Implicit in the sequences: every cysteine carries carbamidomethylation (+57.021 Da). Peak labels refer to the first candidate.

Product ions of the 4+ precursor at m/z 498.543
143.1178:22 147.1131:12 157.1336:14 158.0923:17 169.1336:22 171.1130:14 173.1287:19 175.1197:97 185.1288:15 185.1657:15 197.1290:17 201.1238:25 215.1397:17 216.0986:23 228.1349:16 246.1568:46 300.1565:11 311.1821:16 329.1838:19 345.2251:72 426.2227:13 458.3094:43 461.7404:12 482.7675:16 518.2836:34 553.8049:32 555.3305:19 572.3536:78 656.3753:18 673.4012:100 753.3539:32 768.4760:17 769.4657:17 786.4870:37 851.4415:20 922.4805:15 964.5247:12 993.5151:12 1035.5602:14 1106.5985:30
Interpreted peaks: 175.12 (y(1)); 246.16 (y(2)); 345.23 (y(3)); 458.31 (y(4)); 572.35 (y(5)); 673.40 (y(6)); 786.49 (y(7)); 851.44 (b(8)); 426.22 (b(8) 2+); 964.52 (b(9)); 482.77 (b(9) 2+); 1035.56 (b(10)); 518.28 (b(10) 2+); 1106.60 (b(11)); 553.80 (b(11) 2+); 158.09 (y(1)-NH3); 555.33 (y(5)-NH3); 656.38 (y(6)-NH3); 768.48 (y(7)-H2O); 769.47 (y(7)-NH3); 143.12 (int AV-CO); 157.13 (int LA-CO); 171.11 (int AV); 185.13 (int LA); 197.13 (int LT-H2O); 215.14 (int LT); 216.10 (int TN); 228.13 (int NL); 300.16 (int DLA); 329.18 (int LTN)
ID: LKHANATDLAAVLTNLVAR
Certainty: 0.99
Molecular formula: C87H151N27O26
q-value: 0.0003
Protein match: Putative general secretion pathway protein D (NITMOv2_4575, A0A0K2GJ26)
Residues: 179-197
Taxon: Nitrospira moscoviensis
Residues whose order the peaks leave open: L1-D8

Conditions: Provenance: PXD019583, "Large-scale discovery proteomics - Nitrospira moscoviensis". The origin of the sample is Nitrospira moscoviensis. The sample: strain: M-1; genome: NZ_CP011801.1; material: cells; medium: NOB mineral salts medium with nitrite; setting: membrane bioreactor, steady state; extract: membrane protein fraction (DDM solubilised). Protease for the digest: trypsin. Data acquired on Q Exactive.